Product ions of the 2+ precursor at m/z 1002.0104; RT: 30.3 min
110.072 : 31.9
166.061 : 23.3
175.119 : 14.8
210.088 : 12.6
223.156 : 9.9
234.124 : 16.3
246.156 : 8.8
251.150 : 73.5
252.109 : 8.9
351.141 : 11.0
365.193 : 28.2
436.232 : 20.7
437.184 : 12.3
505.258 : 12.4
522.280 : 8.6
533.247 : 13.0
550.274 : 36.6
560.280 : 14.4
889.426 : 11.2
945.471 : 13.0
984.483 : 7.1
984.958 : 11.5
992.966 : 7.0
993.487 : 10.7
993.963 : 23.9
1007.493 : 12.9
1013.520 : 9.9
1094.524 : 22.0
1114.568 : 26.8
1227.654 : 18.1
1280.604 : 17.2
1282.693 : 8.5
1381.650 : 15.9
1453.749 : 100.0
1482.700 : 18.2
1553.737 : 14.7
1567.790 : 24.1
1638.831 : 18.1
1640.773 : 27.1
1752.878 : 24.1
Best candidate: IHNANPELTD[Dehydrated]GQIQAMLR (more likely than not) / IHNANPELT[Dehydrated]DGQIQAMLR (less likely)
These differ only in where the modification sits.
Measured neutral mass: 2002.006 Da
Marked peaks (best match): y1 = 175.119, y9 = 1013.520, y10 = 1114.568, y11 = 1227.654, y13 = 1453.749, y14 = 1567.790, y15 = 1638.831, y16 = 1752.878, y17^2 = 945.471, b2 = 251.150, b3 = 365.193, b4 = 436.232, b5 = 550.274, b5-NH3 = 533.247, a2 = 223.156, a5 = 522.280, int. HN = 252.109, immonium H = 110.072

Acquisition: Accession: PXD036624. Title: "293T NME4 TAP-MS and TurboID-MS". organism=Homo sapiens. Digestion protease: trypsin. Instrument: Q Exactive HF, HCD.